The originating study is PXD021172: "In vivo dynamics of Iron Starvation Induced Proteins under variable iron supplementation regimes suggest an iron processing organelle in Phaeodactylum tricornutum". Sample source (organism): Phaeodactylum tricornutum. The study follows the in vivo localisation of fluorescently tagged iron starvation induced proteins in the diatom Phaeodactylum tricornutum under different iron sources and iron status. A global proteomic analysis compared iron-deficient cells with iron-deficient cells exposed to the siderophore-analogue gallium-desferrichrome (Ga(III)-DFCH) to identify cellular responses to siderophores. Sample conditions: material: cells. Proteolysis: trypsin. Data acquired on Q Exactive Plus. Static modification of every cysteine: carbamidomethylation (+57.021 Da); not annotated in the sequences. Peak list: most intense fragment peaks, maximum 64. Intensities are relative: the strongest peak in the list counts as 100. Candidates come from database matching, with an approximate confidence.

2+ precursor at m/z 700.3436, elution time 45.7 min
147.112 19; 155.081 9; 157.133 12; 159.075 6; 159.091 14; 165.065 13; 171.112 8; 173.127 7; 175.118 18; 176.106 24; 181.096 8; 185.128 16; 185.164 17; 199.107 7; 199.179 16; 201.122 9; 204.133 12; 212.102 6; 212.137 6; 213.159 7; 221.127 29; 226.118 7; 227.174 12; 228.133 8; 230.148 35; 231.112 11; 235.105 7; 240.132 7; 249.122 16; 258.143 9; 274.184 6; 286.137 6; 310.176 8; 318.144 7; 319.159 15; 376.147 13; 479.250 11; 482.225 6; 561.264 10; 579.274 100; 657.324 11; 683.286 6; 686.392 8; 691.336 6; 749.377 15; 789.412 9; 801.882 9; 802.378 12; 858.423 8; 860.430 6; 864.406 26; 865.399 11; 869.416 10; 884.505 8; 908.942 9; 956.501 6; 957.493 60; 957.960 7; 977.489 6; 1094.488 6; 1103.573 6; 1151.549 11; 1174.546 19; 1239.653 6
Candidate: FTSSIDGIPYDGK
Confidence: 0.99
Mods: none
Elemental formula: C63H94N14O22
Calculated mass: 1398.6667 Da
Mass error: +4.2 ppm
Bond coverage: 9 of 12
From protein: NarL family transcriptional regulator (PTTT1_LOCUS8540, A0A8J9X1D6)
Protein positions: 200-212
Taxon: Phaeodactylum tricornutum
Measured neutral mass: 1398.673 Da
Annotated peaks:
- 147.11: y1
- 204.13: y2
- 319.16: y3
- 482.23: y4
- 579.27: y5
- 749.38: y7
- 864.41: y8
- 977.49: y9
- 1151.55: y11
- 249.12: b2
- 561.26: y5-H2O
- 231.11: b2-H2O
- 318.14: b3-H2O
- 221.13: a2
- 691.34: precursor-H2O^2+
- 286.14: IDG internal
- 376.15: PYD internal